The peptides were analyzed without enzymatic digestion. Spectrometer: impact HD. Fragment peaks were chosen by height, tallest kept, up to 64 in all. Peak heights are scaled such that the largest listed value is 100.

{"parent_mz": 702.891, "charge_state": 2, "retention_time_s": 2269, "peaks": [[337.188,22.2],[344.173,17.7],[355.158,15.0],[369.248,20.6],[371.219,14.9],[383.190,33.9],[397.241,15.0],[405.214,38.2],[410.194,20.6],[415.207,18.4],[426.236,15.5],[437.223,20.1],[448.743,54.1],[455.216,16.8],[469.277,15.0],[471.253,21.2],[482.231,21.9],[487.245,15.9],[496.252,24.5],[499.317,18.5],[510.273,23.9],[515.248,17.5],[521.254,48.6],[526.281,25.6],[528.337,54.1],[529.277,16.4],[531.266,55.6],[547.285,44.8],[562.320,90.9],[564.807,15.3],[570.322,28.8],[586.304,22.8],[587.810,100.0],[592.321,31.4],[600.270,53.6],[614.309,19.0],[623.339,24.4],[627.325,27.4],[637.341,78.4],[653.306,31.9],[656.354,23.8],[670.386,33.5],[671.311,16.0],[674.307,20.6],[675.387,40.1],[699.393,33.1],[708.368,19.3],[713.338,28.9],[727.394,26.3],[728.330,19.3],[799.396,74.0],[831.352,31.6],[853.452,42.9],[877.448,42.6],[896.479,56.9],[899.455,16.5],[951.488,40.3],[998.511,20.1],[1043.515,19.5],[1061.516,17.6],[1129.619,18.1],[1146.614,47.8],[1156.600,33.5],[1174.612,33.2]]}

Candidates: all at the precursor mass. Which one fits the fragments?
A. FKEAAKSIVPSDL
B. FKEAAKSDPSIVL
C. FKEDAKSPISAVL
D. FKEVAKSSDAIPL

FKEAAKSDPSIVL (B).

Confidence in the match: 0.99
Labelled peaks: b11++ (587.810), b12++ (637.341), b10++ (531.266), y5+ (528.337), a11+ (1146.614), b5+ (547.285), b8+ (877.448), b6+ (675.387), b3+ (405.214), b11-H2O+ (1156.600), b11+ (1174.612), b10-H2O+ (1043.515), y11+ (1129.619), b10+ (1061.516), b5-H2O+ (529.277)